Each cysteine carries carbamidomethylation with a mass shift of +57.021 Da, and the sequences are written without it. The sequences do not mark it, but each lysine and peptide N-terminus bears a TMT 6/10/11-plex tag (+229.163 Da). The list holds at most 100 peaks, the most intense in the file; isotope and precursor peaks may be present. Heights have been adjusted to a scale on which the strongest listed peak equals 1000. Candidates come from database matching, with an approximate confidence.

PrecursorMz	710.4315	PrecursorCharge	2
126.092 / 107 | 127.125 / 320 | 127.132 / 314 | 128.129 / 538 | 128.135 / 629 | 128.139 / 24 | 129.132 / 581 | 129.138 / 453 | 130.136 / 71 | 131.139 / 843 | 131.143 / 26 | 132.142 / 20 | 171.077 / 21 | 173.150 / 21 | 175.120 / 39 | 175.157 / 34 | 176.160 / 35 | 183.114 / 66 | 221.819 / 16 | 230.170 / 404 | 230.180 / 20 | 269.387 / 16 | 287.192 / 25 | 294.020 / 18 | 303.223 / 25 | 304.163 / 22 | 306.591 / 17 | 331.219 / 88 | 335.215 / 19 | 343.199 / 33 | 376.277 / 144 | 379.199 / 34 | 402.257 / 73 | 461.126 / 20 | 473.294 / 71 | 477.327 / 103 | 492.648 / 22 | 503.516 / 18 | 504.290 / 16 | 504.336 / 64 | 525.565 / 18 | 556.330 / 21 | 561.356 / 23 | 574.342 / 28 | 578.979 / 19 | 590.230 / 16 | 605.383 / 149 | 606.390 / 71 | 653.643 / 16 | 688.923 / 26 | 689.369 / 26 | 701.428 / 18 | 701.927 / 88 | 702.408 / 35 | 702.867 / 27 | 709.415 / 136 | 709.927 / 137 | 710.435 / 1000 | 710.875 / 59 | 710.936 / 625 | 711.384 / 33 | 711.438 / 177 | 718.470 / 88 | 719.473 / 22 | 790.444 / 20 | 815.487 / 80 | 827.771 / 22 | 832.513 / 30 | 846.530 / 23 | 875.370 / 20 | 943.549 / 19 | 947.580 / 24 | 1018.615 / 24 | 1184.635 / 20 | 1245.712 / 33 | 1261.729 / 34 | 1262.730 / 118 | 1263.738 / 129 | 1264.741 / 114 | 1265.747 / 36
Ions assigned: 376.277 y1 +K; 477.327 y2 +T; 605.383 y3 +Q; 718.470 y4 +L; 846.530 y5 +Q; 947.580 y6 +T; 1018.615 y7 +A; 331.219 b1 +T; 402.257 b2 +A; 473.294 b3 +A; 574.342 b4 +T; 702.408 b5 +Q; 815.487 b6 +L; 943.549 b7 +Q; 556.330 b4-H2O; 303.223 a1; 701.428 precursor-H2O^2; 701.927 precursor-NH3^2; 710.435 precursor^2; 343.199 int(TQL); 230.170 whole tag; 127.125 tag reporter; 127.132 tag reporter; 128.129 tag reporter; 128.135 tag reporter; 128.139 tag reporter; 129.132 tag reporter; 129.138 tag reporter; 130.136 tag reporter; 131.139 tag reporter; 131.143 tag reporter; 132.142 tag reporter M+1; 606.390 y3 M+1; 710.936 precursor^2 M+1; 711.438 precursor^2 M+2; 719.473 y4 M+1
Sequence: TAATQLQTK
Confidence: 99%
Elemental formula: C56[13C]8H112N14[15N]2O19
Calculated mass: 1418.8499 Da
Mass error: -1.0 ppm
Matched intensity: 80%
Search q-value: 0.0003
Species: Oreochromis niloticus
Precursor neutral mass: 1418.848 Da
Order taken from the database: none

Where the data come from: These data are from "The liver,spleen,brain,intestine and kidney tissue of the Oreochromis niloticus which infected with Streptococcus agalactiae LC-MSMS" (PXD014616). Biological source: Oreochromis niloticus niloticus. Experimental condition: fraction: 5. Digestion: trypsin. Instrument: Q Exactive; fragmentation: HCD.